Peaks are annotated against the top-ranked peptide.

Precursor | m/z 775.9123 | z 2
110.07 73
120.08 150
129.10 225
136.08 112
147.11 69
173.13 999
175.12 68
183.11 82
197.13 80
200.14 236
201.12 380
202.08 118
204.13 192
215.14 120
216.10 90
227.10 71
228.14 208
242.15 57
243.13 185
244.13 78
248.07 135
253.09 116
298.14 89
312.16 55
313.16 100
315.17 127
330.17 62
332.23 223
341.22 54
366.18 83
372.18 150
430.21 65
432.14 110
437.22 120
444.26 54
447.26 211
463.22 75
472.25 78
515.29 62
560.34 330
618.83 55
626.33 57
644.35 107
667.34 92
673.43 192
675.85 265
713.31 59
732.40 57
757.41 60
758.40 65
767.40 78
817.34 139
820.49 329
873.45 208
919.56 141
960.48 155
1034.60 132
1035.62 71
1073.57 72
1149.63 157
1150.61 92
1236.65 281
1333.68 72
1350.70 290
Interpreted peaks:
- Imm-F, 120.08
- y1-H2O, 129.10
- y1, 147.11
- a2, 173.13
- b2-H2O, 183.11
- internal LN-CO, 200.14
- b2, 201.12
- internal NS, 202.08
- y2, 204.13
- internal LN, 228.14
- b3-NH3, 298.14
- b3, 315.17
- y3, 332.23
- internal NSDD, 432.14
- y4, 447.26
- y5, 560.34
- y11++, 618.83
- y12-NH3++, 667.34
- y6, 673.43
- y12++, 675.85
- b7-H2O, 713.31
- parent-NH3++, 767.40
- y7, 820.49
- y8, 919.56
- y9, 1034.60
- y10, 1149.63
- y11, 1236.65
- y12-NH3, 1333.68
- y12, 1350.70
Likeliest peptide: SLNSDDVFILDKGK
P(correct): 0.99
Molecular formula: C68H111N17O24; Calculated monoisotopic mass: 1549.7988 Da; Mass error: +7.3 ppm; Matched intensity: 65%; Bond coverage: 12 of 13; Protein match: Gelsolin-like domain-containing protein (NEMVEDRAFT_v1g177729, A7RGU9); Location: 190-203; Neutral mass: 1549.810 Da; Residues whose order the peaks leave open: S1-L2

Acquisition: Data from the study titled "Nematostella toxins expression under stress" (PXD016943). Source organism: Nematostella vectensis. Experimental condition: material: whole polyps (3 females pooled); strain: North Carolina population; treatment: control (20 °C, normal conditions). Cleaved with trypsin. Peptides were fragmented with HCD and the spectra were recorded on Q Exactive.